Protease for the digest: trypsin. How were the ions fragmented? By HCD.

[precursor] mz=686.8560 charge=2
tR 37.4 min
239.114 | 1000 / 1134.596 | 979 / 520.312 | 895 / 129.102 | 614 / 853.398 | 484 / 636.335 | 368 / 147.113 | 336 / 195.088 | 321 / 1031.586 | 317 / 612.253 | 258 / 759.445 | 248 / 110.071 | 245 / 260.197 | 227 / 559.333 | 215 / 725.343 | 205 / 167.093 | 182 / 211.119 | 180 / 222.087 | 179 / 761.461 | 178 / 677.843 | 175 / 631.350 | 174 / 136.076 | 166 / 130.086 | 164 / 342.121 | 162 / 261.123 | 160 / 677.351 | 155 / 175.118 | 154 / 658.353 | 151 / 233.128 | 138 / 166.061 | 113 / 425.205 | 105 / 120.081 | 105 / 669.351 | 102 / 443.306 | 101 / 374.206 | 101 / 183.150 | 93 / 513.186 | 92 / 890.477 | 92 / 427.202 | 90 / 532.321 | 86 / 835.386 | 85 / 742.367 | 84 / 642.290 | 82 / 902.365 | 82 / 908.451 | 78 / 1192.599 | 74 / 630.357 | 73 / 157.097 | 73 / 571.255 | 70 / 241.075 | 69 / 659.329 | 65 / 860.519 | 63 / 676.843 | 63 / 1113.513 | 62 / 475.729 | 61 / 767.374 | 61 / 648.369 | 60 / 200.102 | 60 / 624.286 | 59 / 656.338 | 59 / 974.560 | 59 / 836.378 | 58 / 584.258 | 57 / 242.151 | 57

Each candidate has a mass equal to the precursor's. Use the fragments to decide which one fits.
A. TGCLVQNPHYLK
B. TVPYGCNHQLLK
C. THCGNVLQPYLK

The answer is C. Series b and y, matched ions: 5 for A, 4 for B and 19 for C.

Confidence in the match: firm
Fragment matches: y1 = 147.113; y2 = 260.197; y4 = 520.312; y5 = 648.369; y6 = 761.461; y7 = 860.519; y8 = 974.560; y9 = 1031.586; y10 = 1134.596; y11++ = 636.335; b2 = 239.114; b3 = 342.121; b5 = 513.186; b6 = 612.253; b7 = 725.343; b8 = 853.398; b8++ = 427.202; b9++ = 475.729; b10 = 1113.513; y1-H2O = 129.102; y1-NH3 = 130.086; y5-NH3 = 631.350; b8-H2O = 835.386; b8-NH3 = 836.378; a2 = 211.119; a6 = 584.258; p-H2O++ = 677.843; internal-PY-CO = 233.128; internal-HC = 241.075; internal-LQ = 242.151; internal-PY = 261.123; internal-PYL = 374.206; imm H = 110.071; imm Y = 136.076